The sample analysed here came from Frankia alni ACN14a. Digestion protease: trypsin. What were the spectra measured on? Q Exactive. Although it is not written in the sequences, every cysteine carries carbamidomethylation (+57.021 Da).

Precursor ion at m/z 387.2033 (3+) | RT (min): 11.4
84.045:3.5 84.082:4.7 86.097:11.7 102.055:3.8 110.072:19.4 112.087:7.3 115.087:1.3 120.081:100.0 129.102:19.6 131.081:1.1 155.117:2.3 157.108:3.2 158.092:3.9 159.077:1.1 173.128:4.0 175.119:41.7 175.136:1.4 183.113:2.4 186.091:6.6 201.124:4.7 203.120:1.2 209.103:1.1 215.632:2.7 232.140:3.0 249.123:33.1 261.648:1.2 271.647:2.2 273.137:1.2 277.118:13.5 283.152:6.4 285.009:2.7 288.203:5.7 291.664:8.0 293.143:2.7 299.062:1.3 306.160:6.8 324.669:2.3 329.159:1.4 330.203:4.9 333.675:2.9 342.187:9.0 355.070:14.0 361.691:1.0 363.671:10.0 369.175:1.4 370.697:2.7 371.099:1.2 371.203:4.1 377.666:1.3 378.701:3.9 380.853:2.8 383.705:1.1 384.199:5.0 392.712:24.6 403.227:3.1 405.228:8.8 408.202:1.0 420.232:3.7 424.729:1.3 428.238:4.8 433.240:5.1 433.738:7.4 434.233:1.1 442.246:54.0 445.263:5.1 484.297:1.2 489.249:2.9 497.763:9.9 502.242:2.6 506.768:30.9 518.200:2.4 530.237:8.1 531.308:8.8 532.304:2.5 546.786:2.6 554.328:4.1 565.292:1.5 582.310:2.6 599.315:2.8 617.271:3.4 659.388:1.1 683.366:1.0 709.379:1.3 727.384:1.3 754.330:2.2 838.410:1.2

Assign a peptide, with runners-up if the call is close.
FEVTTHGGRR
Confidence: confident

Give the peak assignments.
  84.045 immonium E-H2O
  102.055 immonium E
  110.072 immonium H
  112.087 immonium R-NH3
  120.081 immonium F
  157.108 y1-H2O
  158.092 y1-NH3
  173.128 VT-CO internal
  175.119 y1
  183.113 VT-H2O internal
  201.124 VT internal
  249.123 a2
  277.118 b2
  283.152 y5-NH3²⁺
  291.664 y5²⁺
  333.675 y6-NH3²⁺
  342.187 y6²⁺
  383.705 y7-H2O²⁺
  384.199 y7-NH3²⁺
  392.712 y7²⁺
  428.238 y4-NH3
  433.240 y8-H2O²⁺
  433.738 y8-NH3²⁺
  442.246 y8²⁺
  445.263 y4
  497.763 y9-H2O²⁺
  506.768 y9²⁺
  565.292 y5-NH3
  683.366 y6

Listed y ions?
y1, y4, y5, y6, y7, y8 and y9.

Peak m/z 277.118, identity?
The peak at m/z 277.118 belongs to b2, i.e. the first 2 residues (FE), charge 1+.

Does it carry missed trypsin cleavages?
Yes: after R9 (1 in all).